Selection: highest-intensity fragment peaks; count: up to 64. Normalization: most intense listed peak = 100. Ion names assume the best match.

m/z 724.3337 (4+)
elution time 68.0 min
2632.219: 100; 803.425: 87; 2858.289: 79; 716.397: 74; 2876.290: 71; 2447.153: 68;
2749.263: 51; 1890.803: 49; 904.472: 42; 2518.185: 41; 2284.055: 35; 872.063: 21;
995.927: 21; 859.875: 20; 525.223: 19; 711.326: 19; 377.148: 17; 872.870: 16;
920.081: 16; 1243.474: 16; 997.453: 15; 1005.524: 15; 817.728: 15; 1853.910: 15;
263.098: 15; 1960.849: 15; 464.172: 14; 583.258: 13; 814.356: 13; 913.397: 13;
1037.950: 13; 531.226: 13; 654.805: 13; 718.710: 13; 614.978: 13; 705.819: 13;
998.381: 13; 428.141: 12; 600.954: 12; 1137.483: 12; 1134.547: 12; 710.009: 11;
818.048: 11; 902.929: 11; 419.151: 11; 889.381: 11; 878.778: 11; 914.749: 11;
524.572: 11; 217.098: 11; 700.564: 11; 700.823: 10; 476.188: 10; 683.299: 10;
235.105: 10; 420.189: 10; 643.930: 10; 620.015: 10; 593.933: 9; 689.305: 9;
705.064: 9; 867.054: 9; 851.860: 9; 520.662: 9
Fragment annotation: 716.397 is y6, 803.425 is y7, 904.472 is y8, 1005.524 is y9, 2284.055 is y21, 2447.153 is y22, 2518.185 is y23, 2632.219 is y24, 263.098 is b2, 377.148 is b3, 235.105 is a2
Best candidate: FDNAYGTNDLILNTQGNTTSNNEVLK + a calcium ion in place of two protons (+37.947 Da) (site open) - 40%

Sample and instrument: Organism(s): Flavobacterium johnsoniae. Sample details: medium: CYE medium. The peptides result from digestion with trypsin. Mass spectrometer: timsTOF Pro.